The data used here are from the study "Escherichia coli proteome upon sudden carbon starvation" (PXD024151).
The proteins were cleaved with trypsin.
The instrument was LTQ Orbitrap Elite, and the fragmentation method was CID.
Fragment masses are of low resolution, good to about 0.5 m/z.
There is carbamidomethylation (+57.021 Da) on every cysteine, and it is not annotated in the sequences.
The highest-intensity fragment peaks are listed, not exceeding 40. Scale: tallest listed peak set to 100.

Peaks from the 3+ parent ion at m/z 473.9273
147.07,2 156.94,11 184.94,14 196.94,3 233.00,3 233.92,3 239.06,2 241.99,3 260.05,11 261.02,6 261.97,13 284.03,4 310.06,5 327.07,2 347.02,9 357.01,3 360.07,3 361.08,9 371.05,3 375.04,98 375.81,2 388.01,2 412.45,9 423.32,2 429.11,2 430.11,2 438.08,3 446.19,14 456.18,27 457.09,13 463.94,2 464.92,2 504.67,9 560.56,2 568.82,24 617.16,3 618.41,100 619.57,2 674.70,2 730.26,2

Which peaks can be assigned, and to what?
y1 (147.07); y4 (446.19); y8++ (504.67); y9++ (568.82); y10++ (618.41); b2 (184.94); b3 (284.03); y4-NH3 (429.11); a2 (156.94); y10+++ or b4 (412.45)

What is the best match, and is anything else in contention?
ALVQYRDQLEGK (0.99)

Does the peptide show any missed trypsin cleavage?
Count: 1. Location: after R6.

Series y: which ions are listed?
y1, y4, y8, y9 and y10.

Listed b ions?
b2 and b3.

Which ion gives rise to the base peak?
mz=618.41; ion=y10++; description=the last 10 residues (VQYRDQLEGK), charge 2+